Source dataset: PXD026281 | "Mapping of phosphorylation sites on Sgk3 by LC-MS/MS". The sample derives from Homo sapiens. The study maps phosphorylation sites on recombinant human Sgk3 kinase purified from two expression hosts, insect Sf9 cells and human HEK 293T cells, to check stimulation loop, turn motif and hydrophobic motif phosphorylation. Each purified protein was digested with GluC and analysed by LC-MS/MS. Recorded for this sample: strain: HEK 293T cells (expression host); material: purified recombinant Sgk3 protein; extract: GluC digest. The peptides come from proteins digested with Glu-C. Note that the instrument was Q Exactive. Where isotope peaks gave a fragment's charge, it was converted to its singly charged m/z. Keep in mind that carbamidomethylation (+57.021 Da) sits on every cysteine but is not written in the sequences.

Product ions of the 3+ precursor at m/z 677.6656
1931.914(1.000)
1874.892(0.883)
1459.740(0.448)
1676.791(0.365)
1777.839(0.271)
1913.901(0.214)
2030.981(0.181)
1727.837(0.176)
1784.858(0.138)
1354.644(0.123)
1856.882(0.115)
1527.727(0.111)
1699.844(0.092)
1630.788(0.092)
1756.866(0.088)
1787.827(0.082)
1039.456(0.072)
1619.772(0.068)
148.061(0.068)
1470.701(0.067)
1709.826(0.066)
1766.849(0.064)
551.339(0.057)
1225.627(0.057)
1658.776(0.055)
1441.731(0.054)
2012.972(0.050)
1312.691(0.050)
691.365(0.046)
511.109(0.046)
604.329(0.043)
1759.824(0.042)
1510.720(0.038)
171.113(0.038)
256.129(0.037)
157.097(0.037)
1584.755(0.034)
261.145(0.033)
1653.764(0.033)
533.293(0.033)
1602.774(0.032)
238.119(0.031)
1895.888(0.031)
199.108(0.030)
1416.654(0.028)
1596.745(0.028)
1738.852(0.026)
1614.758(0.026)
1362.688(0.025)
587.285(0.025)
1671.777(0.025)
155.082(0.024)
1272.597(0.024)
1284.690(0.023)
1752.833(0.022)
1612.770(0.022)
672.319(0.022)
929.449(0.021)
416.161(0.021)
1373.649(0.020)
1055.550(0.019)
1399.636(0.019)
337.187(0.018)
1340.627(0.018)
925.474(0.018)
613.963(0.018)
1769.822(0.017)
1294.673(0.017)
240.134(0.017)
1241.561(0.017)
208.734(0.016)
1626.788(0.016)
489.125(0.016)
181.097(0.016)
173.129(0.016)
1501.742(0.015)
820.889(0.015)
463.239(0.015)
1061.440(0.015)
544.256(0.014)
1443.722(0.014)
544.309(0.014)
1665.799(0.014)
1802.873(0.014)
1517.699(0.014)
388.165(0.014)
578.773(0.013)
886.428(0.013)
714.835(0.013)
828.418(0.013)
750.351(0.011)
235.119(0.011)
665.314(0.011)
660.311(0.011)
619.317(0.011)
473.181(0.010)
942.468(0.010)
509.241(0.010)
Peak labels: 148.06 y1+ +E | 261.15 y2+ +L | 533.29 y5+ +KGS | 604.33 y6+ +A | 691.37 y7+ +S | 828.42 y8+ +H | 925.47 y9+ +P | 463.24 y9++ | 1225.63 y12+ +RSG | 1362.69 y13+ +H | 1459.74 y14+ +P | 1619.77 y15+ +C | 1676.79 y16+ +G | 1777.84 y17+ +T | 1874.89 y18+ +P | 1931.91 y19+ +G | 157.10 b2+ +VG | 1340.63 b13+ | 1626.79 b16+ +SAK | 942.47 b19++ +GSL | 1441.73 y14-H2O+ | 1658.78 y16-H2O+ | 1759.82 y17-H2O+ | 1856.88 y18-H2O+ | 1913.90 y19-H2O+ | 337.19 b4-H2O+ | 1665.80 b17-H2O+ | 1752.83 b18-H2O+ | 2030.98 parent+ | 155.08 int. GP | 171.11 int. PT-CO | 181.10 int. PT-H2O | 199.11 int. PT | 235.12 int. PH | 238.12 int. GPT-H2O | 256.13 int. GPT | 416.16 int. PTGC
Peptide call: VGPTGCPHRSGPHSAKGSLE
Reliability: confident, 99%
Modified residues: only the fixed ones
Backbone bonds with an ion: 16 of 19
Source protein: Cystathionine beta-synthase (CBS, P35520)
Precursor neutral mass: 2029.975 Da
Order not fixed by the main ion series: R9-G11, G17-S18